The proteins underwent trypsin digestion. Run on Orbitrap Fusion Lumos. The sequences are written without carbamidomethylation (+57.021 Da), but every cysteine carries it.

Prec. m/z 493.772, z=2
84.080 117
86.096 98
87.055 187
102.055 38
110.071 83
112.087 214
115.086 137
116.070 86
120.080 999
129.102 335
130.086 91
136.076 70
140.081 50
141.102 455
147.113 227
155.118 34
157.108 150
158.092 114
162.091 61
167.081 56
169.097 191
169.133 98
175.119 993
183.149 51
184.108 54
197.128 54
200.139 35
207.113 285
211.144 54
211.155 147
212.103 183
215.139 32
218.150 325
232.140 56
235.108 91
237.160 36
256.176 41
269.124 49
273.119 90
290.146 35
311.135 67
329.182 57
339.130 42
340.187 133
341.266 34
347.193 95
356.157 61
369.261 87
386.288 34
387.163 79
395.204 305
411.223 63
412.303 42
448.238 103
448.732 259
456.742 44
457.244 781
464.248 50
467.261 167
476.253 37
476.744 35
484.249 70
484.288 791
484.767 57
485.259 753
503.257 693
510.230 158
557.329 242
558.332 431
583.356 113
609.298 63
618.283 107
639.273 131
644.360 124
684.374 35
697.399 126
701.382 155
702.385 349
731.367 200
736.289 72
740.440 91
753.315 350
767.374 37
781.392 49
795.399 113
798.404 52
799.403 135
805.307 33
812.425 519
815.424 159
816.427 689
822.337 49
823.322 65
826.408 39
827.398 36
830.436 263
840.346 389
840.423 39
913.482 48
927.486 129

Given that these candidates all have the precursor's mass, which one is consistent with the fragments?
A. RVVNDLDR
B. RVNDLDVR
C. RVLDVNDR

Candidate C. Per candidate, the matched b and y ions number 7 for A, 5 for B and 12 for C.

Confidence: 99%
Fragment matches:
immonium L/I 86.096
immonium N 87.055
immonium R-17 112.087
y1-18 157.108
y1-17 158.092
y1 175.119
b2 256.176
y2-17 273.119
y2 290.146
a3 341.266
b3 369.261
y3-17 387.163
b4-17 467.261
b4 484.288
precursor-18(2+) 484.767
precursor-17(2+) 485.259
y4 503.257
b5 583.356
y5 618.283
b6 697.399
y6 731.367
b7-17 795.399
b7 812.425
y7 830.436
Likely co-fragmented peptide: APNGSPLEAK [z=2] - y1 147.113, b2 169.097, y2 218.150, y3 347.193, y5 557.329, y6 644.360, y7 701.382, y8 815.424